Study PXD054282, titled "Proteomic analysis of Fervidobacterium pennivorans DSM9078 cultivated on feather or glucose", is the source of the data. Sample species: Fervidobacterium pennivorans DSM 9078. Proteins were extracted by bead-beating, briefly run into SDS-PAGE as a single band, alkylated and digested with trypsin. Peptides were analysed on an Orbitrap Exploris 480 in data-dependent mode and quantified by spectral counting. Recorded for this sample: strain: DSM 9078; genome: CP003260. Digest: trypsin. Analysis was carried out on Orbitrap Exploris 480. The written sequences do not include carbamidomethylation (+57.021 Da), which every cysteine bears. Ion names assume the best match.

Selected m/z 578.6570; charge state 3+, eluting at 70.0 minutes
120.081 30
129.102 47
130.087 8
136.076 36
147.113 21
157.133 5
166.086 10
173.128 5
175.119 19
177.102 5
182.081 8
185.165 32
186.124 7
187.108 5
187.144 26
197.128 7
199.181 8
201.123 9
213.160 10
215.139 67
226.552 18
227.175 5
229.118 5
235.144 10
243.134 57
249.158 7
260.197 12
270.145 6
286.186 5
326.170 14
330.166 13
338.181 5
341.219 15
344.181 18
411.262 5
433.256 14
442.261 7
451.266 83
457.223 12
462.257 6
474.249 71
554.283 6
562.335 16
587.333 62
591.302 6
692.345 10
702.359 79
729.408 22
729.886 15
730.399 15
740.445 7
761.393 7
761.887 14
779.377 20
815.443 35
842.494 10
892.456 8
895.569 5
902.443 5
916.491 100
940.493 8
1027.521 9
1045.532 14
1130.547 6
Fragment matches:
- y1 +K, 147.113
- y2 +I, 260.197
- y4 +SD, 462.257
- y5 +E, 591.302
- y6 +T, 692.345
- y7 +S, 779.377
- y8 +L, 892.456
- b7, 729.408
- b8 +I, 842.494
- y1-18, 129.102
- y1-17, 130.087
- y15-17^2+, 815.443
- b3-18, 270.145
Top candidate: SSIIKEAILSTESDIK
Confidence: 0.90
Mods: none
Error: +1.9 ppm
Bond coverage: 8 of 15
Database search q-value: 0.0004
Precursor neutral mass: 1732.949 Da